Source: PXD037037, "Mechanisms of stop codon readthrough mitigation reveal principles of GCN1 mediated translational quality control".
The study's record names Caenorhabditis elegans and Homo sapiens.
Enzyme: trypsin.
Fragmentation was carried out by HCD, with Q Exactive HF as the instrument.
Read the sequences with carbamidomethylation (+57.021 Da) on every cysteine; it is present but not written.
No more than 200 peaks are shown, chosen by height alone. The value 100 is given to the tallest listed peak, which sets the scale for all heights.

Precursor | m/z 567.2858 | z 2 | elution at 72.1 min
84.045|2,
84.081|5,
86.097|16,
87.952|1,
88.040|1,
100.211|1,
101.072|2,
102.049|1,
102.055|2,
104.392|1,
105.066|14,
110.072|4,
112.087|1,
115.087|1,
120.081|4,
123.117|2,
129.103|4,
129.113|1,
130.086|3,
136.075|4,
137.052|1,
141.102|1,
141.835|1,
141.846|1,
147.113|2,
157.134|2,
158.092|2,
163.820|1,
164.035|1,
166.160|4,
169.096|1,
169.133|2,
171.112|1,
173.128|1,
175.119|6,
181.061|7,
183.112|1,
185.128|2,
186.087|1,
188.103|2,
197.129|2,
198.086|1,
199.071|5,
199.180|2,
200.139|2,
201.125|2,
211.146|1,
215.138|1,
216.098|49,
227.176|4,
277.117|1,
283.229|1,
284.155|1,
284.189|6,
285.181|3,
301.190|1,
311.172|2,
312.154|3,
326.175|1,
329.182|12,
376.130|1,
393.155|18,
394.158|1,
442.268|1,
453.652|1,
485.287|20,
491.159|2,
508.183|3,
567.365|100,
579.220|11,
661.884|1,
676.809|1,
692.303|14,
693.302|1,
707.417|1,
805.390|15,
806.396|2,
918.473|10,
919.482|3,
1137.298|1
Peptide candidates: none found